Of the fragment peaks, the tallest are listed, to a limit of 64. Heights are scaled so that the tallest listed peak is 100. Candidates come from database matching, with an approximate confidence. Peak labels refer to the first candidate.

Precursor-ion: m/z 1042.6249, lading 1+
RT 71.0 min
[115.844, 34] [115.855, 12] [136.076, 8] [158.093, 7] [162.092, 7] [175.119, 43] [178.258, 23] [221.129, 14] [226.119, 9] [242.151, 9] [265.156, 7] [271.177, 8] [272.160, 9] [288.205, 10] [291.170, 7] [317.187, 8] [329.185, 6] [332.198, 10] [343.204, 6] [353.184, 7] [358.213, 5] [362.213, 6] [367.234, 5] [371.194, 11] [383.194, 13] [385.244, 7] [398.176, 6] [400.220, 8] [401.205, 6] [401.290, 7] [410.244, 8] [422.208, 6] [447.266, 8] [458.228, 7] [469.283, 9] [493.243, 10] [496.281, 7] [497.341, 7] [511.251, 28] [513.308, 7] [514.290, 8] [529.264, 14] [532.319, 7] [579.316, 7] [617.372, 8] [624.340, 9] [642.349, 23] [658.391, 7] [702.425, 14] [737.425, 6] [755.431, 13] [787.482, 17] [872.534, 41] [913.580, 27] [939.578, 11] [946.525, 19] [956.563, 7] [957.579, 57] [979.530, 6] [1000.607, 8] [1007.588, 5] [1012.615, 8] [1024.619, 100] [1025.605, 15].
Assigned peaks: [(175.119, "y1+"), (288.205, "y2+"), (401.290, "y3+"), (913.580, "y8+"), (371.194, "b3+"), (458.228, "b4+"), (529.264, "b5+"), (642.349, "b6+"), (755.431, "b7+"), (497.341, "y4-NH3+"), (511.251, "b5-H2O+"), (624.340, "b6-H2O+"), (737.425, "b7-H2O+"), (343.204, "a3+"), (1024.619, "precursor-H2O+"), (1025.605, "precursor-NH3+"), (272.160, "int SAL"), (329.185, "int LQS"), (385.244, "int SALL"), (400.220, "int LQSA")]
What it could be:
1. ELQSALLLR: confident
Modified residues: none; Precursor mass error: -0.6 ppm; Explained intensity: 42%; Bond coverage: 7 of 8; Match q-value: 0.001; Protein: Ubiquitin-conjugating enzyme E2 G1 (UBE2G1, P62253); Protein positions: 3-11; Species: Homo sapiens; Residues the ladder does not order: L2-Q3

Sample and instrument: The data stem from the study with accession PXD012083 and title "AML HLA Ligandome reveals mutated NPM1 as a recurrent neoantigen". Sample organism: Homo sapiens. Sample details: clinical group: acute myeloid leukemia; extract: HLA-bound peptides (immunoprecipitation). These peptides were analyzed without prior protease digestion. The spectra were recorded with HCD fragmentation.